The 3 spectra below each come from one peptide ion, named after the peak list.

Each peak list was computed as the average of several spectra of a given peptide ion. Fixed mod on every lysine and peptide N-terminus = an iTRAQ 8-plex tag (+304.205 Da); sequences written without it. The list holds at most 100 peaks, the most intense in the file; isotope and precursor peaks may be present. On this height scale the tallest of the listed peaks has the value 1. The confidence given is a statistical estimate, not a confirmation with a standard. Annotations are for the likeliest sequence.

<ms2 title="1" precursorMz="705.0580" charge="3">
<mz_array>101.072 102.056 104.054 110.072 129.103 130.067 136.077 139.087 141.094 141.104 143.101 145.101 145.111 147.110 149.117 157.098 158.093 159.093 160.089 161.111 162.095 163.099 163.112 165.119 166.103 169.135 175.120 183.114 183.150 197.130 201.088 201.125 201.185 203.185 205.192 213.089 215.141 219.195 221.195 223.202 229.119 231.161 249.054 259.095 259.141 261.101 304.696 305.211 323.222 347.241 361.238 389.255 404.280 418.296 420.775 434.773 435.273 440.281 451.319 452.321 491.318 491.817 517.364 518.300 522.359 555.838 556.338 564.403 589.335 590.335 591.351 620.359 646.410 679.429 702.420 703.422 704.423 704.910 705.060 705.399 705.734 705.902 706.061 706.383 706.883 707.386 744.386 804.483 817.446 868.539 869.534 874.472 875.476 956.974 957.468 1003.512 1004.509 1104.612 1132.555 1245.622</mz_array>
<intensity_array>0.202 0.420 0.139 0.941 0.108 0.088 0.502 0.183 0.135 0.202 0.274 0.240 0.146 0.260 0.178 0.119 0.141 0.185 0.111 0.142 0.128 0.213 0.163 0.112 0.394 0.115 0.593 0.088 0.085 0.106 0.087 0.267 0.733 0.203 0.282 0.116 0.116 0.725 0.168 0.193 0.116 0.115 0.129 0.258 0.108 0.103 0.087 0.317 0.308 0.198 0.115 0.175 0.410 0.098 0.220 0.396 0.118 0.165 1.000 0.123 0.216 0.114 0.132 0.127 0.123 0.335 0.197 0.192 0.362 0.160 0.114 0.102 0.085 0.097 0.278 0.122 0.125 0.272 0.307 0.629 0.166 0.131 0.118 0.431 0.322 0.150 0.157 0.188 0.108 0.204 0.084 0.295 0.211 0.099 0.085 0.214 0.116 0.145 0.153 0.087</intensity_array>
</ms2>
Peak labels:
E immonium	102.056
y1-NH3+	158.093
y1+	175.120
b1++	231.161
y2-NH3+	259.141
b2++	304.696
whole tag	305.211
b3++	361.238
y3+	389.255
b4++	434.773
b4++ M+1	435.273
b5++	491.318
b5++ M+1	491.817
y4+	518.300
b6++	555.838
b6++ M+1	556.338
y5+	589.335
y5+ M+1	590.335
b2-NH3+	591.351
b7++	620.359
y6+	702.420
y6+ M+1	703.422
precursor+++	705.060
precursor+++ M+1	705.399
precursor+++ M+2	705.734
precursor+++ M+3	706.061
y13-H2O++	744.386
y7+	817.446
b4+	868.539
b4+ M+1	869.534
y8+	874.472
y8+ M+1	875.476
y9+	1003.512
y9+ M+1	1004.509
y10+	1132.555
Candidate: RFIFLEEGDIAEITR (confidence 0.99)
Chemical formula: C89[13C]7H153N24[15N]O28
Cleavages seen: 13 of 14
Protein match: Glutamine--fructose-6-phosphate aminotransferase [isomerizing] (glmS, P17169)
Order taken from the database: I13-T14

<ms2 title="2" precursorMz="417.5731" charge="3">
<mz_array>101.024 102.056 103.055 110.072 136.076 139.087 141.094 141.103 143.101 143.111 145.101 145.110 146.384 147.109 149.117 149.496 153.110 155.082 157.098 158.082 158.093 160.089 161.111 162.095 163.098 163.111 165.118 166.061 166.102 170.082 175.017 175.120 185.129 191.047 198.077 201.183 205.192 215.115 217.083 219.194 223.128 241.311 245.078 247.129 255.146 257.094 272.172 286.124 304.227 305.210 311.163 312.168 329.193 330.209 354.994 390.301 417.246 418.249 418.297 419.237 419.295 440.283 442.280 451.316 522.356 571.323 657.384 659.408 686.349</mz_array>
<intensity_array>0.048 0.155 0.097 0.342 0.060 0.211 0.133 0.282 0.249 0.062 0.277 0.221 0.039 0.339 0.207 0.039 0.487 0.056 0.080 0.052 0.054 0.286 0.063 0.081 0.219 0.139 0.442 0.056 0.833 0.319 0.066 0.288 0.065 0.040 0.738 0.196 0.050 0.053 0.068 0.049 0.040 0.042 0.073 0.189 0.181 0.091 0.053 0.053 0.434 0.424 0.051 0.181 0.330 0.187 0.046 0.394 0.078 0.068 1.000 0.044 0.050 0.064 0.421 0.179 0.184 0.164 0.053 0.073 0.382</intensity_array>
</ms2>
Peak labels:
E immonium	102.056
y1-NH3+	158.093
y1+	175.120
y2-NH3+	255.146
y2+	272.172
whole tag	305.210
y3-NH3+	312.168
y3+	329.193
a1+	390.301
y4+	442.280
y5+	571.323
y6+	686.349
Candidate: LFN(deam)ELGPR (confidence 0.99)
Chemical formula: C50[13C]7H91N14[15N]O16
Cleavages seen: 6 of 7
Protein match: Large ribosomal subunit protein bL17 (rplQ, P0AG44)
Order taken from the database: L1-F2

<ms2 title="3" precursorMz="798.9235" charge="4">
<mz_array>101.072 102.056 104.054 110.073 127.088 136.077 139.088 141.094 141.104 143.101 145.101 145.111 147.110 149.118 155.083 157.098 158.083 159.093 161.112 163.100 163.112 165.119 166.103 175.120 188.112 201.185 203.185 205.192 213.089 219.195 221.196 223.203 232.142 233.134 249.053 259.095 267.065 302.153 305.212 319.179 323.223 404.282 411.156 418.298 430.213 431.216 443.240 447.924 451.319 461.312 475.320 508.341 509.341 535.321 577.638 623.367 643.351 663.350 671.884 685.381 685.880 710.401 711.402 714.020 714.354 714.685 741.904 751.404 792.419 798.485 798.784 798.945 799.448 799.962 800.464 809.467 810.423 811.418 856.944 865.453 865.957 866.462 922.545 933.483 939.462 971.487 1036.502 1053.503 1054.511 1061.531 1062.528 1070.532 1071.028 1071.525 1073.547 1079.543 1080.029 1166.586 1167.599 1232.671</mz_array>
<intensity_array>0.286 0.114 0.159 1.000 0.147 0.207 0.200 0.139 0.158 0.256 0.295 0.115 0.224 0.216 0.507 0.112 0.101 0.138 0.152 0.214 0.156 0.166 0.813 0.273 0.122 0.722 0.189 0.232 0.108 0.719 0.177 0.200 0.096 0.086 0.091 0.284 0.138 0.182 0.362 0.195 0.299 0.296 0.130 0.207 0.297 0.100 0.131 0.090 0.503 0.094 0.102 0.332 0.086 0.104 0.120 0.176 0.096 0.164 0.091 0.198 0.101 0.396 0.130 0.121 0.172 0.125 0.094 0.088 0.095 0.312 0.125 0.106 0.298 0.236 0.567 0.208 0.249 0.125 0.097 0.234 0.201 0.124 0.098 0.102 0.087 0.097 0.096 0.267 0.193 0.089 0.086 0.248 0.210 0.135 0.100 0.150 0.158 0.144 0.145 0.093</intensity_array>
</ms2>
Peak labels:
Q immonium	101.072
E immonium	102.056
M immonium	104.054
H immonium	110.073
W immonium	159.093
whole tag	305.212
y1+	451.319
b1+	461.312
y2+	508.341
y2+ M+1	509.341
y3+	623.367
b8++	685.381
b8++ M+1	685.880
y4+	710.401
y4+ M+1	711.402
b9-H2O++	741.904
y5+	809.467
b11-NH3++	856.944
b11++	865.453
b11++ M+1	865.957
b11++ M+2	866.462
y6+	922.545
b13++	971.487
b15-H2O++	1070.532
b15-H2O++ M+1	1071.028
b15-H2O++ M+2	1071.525
b15++	1079.543
b15++ M+1	1080.029
b7+	1232.671
Candidate: RPNLFNWHMTQPDESILVSDGK (confidence 0.99)
Chemical formula: C128[13C]14H222N38[15N]2O41S
Cleavages seen: 12 of 21
Protein match: Outer-membrane lipoprotein carrier protein (lolA, P61316)
Order taken from the database: P2-W7, M9-Q11, P12-D13, E14-S15

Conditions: Origin (species): Escherichia coli. Ion dissociation was performed by HCD.